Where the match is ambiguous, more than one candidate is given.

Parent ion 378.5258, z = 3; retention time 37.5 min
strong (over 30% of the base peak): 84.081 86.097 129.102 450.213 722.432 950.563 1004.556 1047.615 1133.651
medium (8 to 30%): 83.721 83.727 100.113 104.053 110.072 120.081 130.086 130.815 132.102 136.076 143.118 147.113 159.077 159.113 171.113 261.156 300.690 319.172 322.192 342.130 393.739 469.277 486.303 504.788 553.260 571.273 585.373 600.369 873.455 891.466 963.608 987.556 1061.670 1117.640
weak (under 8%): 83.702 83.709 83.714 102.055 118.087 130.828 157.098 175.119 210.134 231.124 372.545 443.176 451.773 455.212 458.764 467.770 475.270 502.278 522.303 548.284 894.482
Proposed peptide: KTPDEIMSGR, probability 90%
Modified residues: none
Monoisotopic mass: 1132.5547 Da
Bond coverage: 4 of 9
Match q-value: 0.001
Taxon: Homo sapiens
Measured neutral mass: 1132.556 Da
Stretches of unproven order: K1-E5, S8-G9
Annotated peaks: 84.08 = K-NH3 immonium, 86.10 = L/I immonium, 450.21 = y(4), 319.17 = y(3), 342.13 = int. PDE, 104.05 = M immonium, 571.27 = b(5), 553.26 = b(5)-H2O, 175.12 = y(1), 102.06 = E immonium, 455.21 = int. PDEI, 443.18 = int. TPDE

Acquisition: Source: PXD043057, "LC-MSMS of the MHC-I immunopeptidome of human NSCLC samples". This one is from Homo sapiens. The sample: material: lung tumor tissue; clinical group: non-small cell lung carcinoma; extract: MHC class I immunoprecipitation (W6/32), eluted peptides. A protease was not used on the sample before the peptides were measured. These spectra were measured on orbitrap.